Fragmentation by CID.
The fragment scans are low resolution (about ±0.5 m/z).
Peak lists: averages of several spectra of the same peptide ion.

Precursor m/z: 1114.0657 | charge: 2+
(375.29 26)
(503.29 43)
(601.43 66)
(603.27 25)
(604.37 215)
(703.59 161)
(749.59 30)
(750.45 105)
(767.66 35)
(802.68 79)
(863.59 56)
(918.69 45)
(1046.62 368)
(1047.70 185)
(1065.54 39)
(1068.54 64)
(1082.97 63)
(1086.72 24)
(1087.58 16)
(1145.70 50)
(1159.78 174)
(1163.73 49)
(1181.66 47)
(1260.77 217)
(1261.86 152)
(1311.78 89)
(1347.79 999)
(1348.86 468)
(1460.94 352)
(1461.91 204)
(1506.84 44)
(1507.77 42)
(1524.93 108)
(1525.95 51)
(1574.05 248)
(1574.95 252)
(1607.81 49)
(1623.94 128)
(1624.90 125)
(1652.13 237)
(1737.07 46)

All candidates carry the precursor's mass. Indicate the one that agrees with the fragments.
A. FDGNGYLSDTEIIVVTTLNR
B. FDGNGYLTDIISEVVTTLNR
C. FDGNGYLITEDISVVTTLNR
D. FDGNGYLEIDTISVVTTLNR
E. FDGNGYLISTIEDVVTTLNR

FDGNGYLISTIEDVVTTLNR, option E. Matched b and y ions by option: 10 for A, 10 for B, 11 for C, 10 for D and 16 for E.

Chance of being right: 0.99
Labelled peaks:
503.29: y4+
604.37: y5+
703.59: y6+
749.59: b7-H2O+
750.45: b7-NH3+
767.66: b7+
802.68: y7+
863.59: b8-NH3+
1046.62: y9+
1047.70: y9+ M+1
1068.54: b10+
1159.78: y10+
1163.73: b11-H2O+
1181.66: b11+
1260.77: y11+
1261.86: y11+ M+1
1347.79: y12+
1348.86: y12+ M+1
1460.94: y13+
1461.91: y13+ M+1
1506.84: b14-H2O+
1524.93: b14+
1525.95: b14+ M+1
1574.05: y14+
1574.95: y14+ M+1
1623.94: b15+
1624.90: b15+ M+1
1737.07: y15+